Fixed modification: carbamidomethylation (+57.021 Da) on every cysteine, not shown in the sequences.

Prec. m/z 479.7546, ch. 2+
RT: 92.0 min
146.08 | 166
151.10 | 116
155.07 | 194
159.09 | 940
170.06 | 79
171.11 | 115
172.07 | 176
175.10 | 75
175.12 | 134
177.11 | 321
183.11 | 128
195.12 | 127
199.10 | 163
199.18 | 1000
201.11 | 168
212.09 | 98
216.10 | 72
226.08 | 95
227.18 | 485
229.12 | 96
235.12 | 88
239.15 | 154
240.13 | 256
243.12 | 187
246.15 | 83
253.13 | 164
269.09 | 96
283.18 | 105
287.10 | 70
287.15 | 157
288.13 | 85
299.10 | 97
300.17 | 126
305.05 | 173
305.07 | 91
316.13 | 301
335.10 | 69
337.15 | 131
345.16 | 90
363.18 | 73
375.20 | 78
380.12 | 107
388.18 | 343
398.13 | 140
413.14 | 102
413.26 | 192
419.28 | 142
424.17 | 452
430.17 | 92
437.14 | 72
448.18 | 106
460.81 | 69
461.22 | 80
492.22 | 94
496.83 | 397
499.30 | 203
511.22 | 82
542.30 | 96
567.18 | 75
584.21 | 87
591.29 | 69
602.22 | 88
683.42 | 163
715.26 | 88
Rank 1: LLWENGNL
Confidence: doubtful, 25%
Assigned peaks: {"199.18": "a2+", "159.09": "Imm-W", "227.18": "b2+", "413.26": "b3+", "542.30": "b4+", "229.12": "y2-NH3+", "430.17": "int WEN", "246.15": "y2+"}

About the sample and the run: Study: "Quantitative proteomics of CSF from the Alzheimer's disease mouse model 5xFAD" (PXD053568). The origin of the sample is Mus musculus. The study tests how amyloid pathology in the 5xFAD Alzheimer's disease mouse model changes the cerebrospinal fluid proteome, using an improved CSF collection method. CSF from 7-month-old 5xFAD mice and wild-type littermates (n = 5 each) was analysed by label-free LC-MS/MS with both data-dependent and data-independent acquisition. Conditions of this sample: material: cerebrospinal fluid. Peptides were generated by digestion with trypsin. Run on Q Exactive HF, fragmented with HCD.